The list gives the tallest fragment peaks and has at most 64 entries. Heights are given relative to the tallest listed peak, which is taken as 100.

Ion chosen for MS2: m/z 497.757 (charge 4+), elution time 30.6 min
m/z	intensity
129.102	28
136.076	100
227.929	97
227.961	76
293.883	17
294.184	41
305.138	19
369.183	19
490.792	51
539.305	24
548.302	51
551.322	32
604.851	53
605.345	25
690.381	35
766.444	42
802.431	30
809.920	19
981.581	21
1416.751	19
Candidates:
1. YSTQEGNLDTLSKKEFK (confidence 90%)
Molecular formula: C87H138N22O31 | Theoretical neutral mass: 1986.9898 Da | Share of listed intensity explained: 60% | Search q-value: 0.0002 | Species: Heterocephalus glaber | Residues whose order the peaks leave open: Y1-E5, G6-N7, T10-L11, S12-K13, K14-E15, F16-K17
Peak labels:
- y1-H2O, 129.102
- imm. Y, 136.076
- y2, 294.184
- y8²⁺, 490.792
- y9-H2O²⁺, 539.305
- y9²⁺, 548.302
- y4, 551.322
- y10²⁺, 604.851
- y12²⁺, 690.381
- y6, 766.444
- y14-H2O²⁺, 809.920

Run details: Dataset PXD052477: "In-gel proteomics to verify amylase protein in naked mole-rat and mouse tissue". The study covers Mus musculus and Heterocephalus glaber. Sample conditions: extract: in-gel tryptic digest. The peptides come from proteins digested with trypsin. MS/MS on Orbitrap Exploris 480, fragmentation by HCD.